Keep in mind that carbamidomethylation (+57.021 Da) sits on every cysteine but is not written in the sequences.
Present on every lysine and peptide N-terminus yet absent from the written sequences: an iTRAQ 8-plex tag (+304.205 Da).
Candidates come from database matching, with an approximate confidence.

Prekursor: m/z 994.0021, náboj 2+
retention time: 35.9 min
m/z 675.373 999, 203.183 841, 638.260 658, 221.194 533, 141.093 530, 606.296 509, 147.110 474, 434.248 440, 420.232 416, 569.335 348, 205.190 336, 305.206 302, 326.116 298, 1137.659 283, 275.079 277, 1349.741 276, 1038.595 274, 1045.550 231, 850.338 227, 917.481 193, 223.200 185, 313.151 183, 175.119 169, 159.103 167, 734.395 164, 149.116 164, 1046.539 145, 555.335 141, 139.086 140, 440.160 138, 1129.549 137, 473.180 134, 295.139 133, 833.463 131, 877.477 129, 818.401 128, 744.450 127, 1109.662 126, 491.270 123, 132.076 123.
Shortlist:
  EGDKVPDPTNCF: very high
PTMs: only the fixed ones
Elemental formula: C72[13C]14H135N21[15N]2O28S
Calculated mass: 1985.9978 Da
Error: -4.1 ppm
Matched intensity: 41%
Cleavages seen: 8 of 11
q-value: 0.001
Measured neutral mass: 1985.990 Da
Termini: one end was not made by the enzyme
Residues the ladder does not order: P6-D7, P8-T9, C11-F12
Peak annotations:
  675.373 b7²⁺
  638.260 y5
  606.296 b3
  434.248 b1
  326.116 y2
  1137.659 b5
  1349.741 b7
  1038.595 b4
  850.338 y7
  440.160 y3
  473.180 PTNC internal
  744.450 DKVP internal
  1109.662 a5
  491.270 b2

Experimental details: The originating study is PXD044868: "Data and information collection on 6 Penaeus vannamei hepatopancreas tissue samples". The sample was sourced from Penaeus vannamei. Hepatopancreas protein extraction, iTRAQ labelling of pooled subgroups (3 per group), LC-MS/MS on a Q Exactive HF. Conditions of this sample: material: hepatopancreas; treatment: white spot syndrome virus infection; time: 12 h post infection. Digestion: trypsin. For these measurements the instrument was Q Exactive HF.